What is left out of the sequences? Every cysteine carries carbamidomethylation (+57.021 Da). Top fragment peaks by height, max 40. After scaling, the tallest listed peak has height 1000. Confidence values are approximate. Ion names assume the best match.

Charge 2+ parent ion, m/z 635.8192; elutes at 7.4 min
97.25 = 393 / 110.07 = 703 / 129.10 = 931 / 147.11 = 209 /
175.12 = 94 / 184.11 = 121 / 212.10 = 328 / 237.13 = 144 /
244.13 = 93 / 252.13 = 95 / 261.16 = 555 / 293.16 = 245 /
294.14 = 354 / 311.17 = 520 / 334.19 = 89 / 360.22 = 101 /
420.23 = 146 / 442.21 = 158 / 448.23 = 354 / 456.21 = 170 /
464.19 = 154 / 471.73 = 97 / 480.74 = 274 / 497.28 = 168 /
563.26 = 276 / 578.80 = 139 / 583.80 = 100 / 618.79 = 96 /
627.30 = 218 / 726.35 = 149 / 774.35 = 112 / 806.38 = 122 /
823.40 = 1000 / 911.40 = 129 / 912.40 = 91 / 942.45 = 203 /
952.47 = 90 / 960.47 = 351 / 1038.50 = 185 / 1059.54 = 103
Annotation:
| m/z | ion |
|---|---|
| 823.40 | y7 |
| 129.10 | y1-H2O |
| 110.07 | imm(H) |
| 261.16 | y2 |
| 311.17 | b3 |
| 448.23 | b4 |
| 294.14 | b3-NH3 |
| 960.47 | y8 |
| 212.10 | b2 |
| 563.26 | internal-PNDHV |
| 480.74 | y8^2 |
| 293.16 | b3-H2O |
| 627.30 | prec-NH3^2 |
| 147.11 | y1 |
| 942.45 | y8-H2O |
| 456.21 | b8^2 |
| 497.28 | y4 |
| 464.19 | internal-HPND |
| 726.35 | y6 |
| 420.23 | a4 |
| 237.13 | internal-VH |
| 578.80 | y10^2 |
| 911.40 | b8 |
| 806.38 | y7-NH3 |
| 184.11 | a2 |
| 774.35 | b7 |
| 1059.54 | y9 |
| 360.22 | y3 |
| 471.73 | y8-H2O^2 |
| 244.13 | y2-NH3 |
| 334.19 | internal-PVH |
Peptide: NPVHPNDHVNK
ID confidence: confident, 99%
Modified residues: none
Calculated mass: 1269.6214 Da
Precursor error: +1.9 ppm
Explained intensity: 87%
Bonds covered: 9 of 10
From protein: fumarate hydratase (HERILL_LOCUS10065, A0A7R8YWH1)
Neutral mass: 1269.624 Da
Residues whose order the peaks leave open: N6-D7

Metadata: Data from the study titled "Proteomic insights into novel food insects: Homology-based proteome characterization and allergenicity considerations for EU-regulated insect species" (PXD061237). Sample conditions: material: dried whole insect powder. Peptides were produced with trypsin as the protease. Mass spectrometer: Q Exactive HF.